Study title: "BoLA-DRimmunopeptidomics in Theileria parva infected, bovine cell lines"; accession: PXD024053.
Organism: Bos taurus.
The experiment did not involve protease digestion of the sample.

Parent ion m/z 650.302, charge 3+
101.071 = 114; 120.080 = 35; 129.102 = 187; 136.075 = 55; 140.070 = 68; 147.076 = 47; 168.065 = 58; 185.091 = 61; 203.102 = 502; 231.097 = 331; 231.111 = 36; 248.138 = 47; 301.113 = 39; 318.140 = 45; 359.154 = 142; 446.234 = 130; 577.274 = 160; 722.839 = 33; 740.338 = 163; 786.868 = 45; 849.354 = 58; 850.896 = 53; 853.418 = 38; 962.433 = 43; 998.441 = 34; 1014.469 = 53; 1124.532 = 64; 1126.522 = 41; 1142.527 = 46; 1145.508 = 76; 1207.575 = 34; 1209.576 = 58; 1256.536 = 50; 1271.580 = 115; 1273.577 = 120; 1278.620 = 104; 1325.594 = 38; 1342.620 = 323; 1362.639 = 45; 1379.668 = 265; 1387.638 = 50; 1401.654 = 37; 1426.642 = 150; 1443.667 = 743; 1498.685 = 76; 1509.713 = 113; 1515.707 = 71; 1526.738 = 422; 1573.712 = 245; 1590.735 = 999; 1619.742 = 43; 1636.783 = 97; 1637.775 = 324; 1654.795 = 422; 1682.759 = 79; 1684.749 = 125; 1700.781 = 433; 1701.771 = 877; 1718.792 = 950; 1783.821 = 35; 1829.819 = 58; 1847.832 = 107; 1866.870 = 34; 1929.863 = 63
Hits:
- TEQFTAM[Oxidation]RDLYMKNGQ (confidence 99%)
Chemical formula: C82H129N23O28S2 | Calculated mass: 1947.8819 Da | Backbone bonds with an ion: 12 of 15 | Precursor neutral mass: 1947.884 Da
What each peak is:
101.071,Imm-Q
120.080,Imm-F
136.075,Imm-Y
147.076,y1
203.102,a2
231.097,b2
301.113,y3-NH3
318.140,y3
359.154,b3
446.234,y4
577.274,y5
740.338,y6
786.868,y13-H2O^2
850.896,y14-H2O^2
853.418,y7
1271.580,y10
1278.620,y11-CH4SO
1325.594,y11-NH3
1342.620,y11
1379.668,y12-CH4SO
1426.642,y12-NH3
1443.667,y12
1526.738,y13-CH4SO
1573.712,y13-NH3
1590.735,y13
1654.795,y14-CH4SO
1700.781,y14-H2O
1701.771,y14-NH3
1718.792,y14
1829.819,y15-H2O
1847.832,y15